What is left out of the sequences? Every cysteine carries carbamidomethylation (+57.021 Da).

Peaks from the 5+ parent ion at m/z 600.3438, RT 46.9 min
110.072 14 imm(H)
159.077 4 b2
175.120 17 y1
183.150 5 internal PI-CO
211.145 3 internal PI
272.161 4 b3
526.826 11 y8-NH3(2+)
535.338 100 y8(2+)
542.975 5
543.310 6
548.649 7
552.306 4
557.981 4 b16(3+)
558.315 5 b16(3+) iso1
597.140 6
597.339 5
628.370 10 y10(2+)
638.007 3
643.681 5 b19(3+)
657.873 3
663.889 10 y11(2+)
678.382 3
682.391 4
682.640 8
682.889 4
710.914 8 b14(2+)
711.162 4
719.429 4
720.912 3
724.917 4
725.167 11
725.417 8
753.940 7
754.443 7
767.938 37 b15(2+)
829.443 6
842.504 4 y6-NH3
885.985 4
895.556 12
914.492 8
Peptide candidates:
* TGLVGRGLLGRWGPNHAADPIITRWKR, probability 0.90
Mods: none
Formula: C135H217N45O33
Mass error: +4.7 ppm
Cleavages seen: 8 of 26
Protein's organism: Homo sapiens
Neutral mass: 2996.683 Da

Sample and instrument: This sample is of Homo sapiens origin. Proteins were digested with trypsin. The peptide ions were fragmented by HCD.